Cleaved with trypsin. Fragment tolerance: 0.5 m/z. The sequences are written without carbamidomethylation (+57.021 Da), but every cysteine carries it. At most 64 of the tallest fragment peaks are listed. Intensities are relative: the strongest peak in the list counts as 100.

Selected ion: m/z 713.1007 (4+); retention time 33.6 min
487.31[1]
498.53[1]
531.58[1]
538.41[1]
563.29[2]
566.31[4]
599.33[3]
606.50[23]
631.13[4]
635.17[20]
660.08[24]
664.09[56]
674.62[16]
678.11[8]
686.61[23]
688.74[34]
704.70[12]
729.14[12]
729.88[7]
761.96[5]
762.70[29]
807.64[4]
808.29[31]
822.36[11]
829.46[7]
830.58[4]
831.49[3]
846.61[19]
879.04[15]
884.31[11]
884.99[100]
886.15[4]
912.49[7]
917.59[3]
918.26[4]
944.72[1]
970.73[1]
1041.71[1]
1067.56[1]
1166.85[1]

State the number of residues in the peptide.
24 residues in total.

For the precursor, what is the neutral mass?
The expression (m/z − 1.00728) × 4 evaluates to 2848.374 Da.

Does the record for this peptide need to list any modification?
No modification to report.

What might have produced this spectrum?
VVDDHVEVHARHEERPDEHGFIAR
Confidence: 0.99

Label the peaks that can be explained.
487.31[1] [n/a]
498.53[1] [n/a]
531.58[1] [n/a]
538.41[1] [n/a]
563.29[2] [n/a]
566.31[4] [b5]
599.33[3] [y10++]
606.50[23] [n/a]
631.13[4] [n/a]
635.17[20] [n/a]
660.08[24] [n/a]
664.09[56] [y11++]
674.62[16] [b17+++]
678.11[8] [n/a]
686.61[23] [n/a]
688.74[34] [b12-H2O++]
704.70[12] [n/a]
729.14[12] [n/a]
729.88[7] [n/a]
761.96[5] [n/a]
762.70[29] [b13++]
807.64[4] [n/a]
808.29[31] [n/a]
822.36[11] [n/a]
829.46[7] [y7]
830.58[4] [y7 isotope]
831.49[3] [n/a]
846.61[19] [n/a]
879.04[15] [n/a]
884.31[11] [n/a]
884.99[100] [n/a]
886.15[4] [n/a]
912.49[7] [n/a]
917.59[3] [y23+++]
918.26[4] [n/a]
944.72[1] [n/a]
970.73[1] [n/a]
1041.71[1] [n/a]
1067.56[1] [n/a]
1166.85[1] [n/a]

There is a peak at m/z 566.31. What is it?
m/z 566.31 corresponds to b5, i.e. the first 5 residues (VVDDH), charge 1+.

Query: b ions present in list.
b5, b13 and b17.